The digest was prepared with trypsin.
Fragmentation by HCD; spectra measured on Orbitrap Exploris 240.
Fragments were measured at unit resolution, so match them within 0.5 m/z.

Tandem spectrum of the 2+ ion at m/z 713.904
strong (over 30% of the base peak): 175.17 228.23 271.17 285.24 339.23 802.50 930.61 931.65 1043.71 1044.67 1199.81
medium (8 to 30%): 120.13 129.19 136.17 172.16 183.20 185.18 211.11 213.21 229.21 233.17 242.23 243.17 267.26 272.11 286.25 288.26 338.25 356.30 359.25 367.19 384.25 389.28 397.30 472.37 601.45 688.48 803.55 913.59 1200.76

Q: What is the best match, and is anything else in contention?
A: INGVLQNSELALR
Match confidence: very high

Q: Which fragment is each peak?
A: 175.17 y1; 211.11 b2-NH3; 228.23 b2; 267.26 b3-H2O; 285.24 b3; 288.26 y2; 356.30 a4; 359.25 y3; 367.19 b4-NH3; 384.25 b4; 472.37 y4; 601.45 y5; 688.48 y6; 802.50 y7; 803.55 y7 M+1; 913.59 y8-NH3; 930.61 y8; 931.65 y8 M+1; 1043.71 y9; 1044.67 y9 M+1; 1199.81 y11; 1200.76 y11 M+1

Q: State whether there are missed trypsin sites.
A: No, none.

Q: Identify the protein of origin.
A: Clathrin heavy chain (550716, A0A7M7RB98), residues 338 to 350.